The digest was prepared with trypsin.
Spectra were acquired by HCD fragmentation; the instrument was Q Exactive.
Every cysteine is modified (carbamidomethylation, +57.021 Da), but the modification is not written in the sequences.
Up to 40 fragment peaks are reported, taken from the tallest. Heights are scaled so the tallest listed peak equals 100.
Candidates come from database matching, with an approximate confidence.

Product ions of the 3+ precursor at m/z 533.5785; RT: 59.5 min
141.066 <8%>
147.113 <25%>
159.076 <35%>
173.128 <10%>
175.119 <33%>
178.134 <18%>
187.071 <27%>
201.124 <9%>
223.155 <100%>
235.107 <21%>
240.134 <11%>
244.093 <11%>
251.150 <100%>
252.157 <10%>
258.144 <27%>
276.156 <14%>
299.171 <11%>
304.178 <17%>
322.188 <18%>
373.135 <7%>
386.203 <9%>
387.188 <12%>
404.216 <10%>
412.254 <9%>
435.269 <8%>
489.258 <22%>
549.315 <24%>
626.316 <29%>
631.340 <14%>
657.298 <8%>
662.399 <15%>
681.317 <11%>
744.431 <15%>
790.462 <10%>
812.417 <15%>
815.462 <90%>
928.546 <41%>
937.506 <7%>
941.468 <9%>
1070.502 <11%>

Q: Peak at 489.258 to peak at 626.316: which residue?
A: The residue mass of histidine (H) is 137.059, which matches the gap of 137.058.

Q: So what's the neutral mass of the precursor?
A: 1597.714 Da, which is the difference m/z − 1.00728 multiplied by 3.

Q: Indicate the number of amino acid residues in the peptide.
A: Peptide length = 13 residues.

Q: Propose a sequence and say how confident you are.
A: DAVNEEESVHWQR
Confidence in the match: 0.99

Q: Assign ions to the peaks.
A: 175.12 y1 | 489.26 y3 | 626.32 y4 | 812.42 y6 | 941.47 y7 | 1070.50 y8 | 657.30 y10^2 | 187.07 b2 | 159.08 a2 | 258.14 a3 | 373.14 int NEE